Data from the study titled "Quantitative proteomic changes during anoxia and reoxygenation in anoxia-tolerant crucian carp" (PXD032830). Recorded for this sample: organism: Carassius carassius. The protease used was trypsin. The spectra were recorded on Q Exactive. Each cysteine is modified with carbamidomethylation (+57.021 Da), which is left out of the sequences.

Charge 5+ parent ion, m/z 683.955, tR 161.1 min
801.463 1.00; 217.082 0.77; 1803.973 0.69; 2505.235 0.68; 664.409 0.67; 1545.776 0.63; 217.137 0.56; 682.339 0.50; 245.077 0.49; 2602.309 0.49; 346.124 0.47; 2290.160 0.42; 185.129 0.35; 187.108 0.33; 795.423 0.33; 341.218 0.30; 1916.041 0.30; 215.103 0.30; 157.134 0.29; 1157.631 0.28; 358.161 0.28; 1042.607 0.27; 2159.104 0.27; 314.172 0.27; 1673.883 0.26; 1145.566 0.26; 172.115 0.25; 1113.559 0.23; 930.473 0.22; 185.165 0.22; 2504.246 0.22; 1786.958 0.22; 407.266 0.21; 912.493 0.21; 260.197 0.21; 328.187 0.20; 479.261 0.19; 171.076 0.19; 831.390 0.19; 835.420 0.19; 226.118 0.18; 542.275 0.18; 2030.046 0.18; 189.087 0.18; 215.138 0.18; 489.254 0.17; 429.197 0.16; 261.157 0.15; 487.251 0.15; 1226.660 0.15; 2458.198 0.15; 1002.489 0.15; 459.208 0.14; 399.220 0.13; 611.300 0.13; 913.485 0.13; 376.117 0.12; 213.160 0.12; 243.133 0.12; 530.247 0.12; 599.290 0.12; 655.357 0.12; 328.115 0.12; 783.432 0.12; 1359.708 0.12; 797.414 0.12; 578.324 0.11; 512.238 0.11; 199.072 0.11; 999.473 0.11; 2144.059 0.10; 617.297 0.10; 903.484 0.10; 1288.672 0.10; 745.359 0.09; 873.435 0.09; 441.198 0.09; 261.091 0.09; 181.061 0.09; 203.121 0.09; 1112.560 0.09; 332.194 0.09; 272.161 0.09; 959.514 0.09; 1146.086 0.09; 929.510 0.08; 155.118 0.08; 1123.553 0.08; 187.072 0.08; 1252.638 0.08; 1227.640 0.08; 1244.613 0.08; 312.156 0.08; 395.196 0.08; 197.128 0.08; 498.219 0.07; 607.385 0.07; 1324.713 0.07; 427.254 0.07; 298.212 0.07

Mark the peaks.
y2 +LK at 260.197; y3 +F at 407.266; y5 +SL at 607.385; y6 +G at 664.409; y7 +H at 801.463; y8 +Q at 929.510; y9 +L at 1042.607; y10 +D at 1157.631; y11 +M at 1288.672; y12 +A at 1359.708; y14 +GE at 1545.776; y15 +K at 1673.883; y16 +L at 1786.958; y18 +DK at 2030.046; y19 +E at 2159.104; y20 +M at 2290.160; y20++ at 1145.566; y22 +DV at 2504.246; y22++ at 1252.638; y22+++ at 835.420; b3 +GLT at 272.161; b9 at 912.493; b5-H2O at 498.219; b6-H2O at 611.300; b7-H2O at 682.339; b8-H2O at 795.423; int LAL at 298.212; int ELA at 314.172; int TDE-H2O at 328.115; int LVD at 328.187; int TDE at 346.124; int DEL at 358.161; int MED at 376.117; int ELAL at 427.254; int DELA at 429.197; int LTDE at 459.208

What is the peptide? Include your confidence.
* GLTDELALVDVMEDKLKGEAMDLQHGSLFLK (99%)

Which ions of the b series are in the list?
b3 and b9.

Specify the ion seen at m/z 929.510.
m/z 929.510 is due to y8, that is, the last 8 residues (QHGSLFLK), charge 1+.

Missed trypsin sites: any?
No cut occurred after K15 and K17, so the count is 2.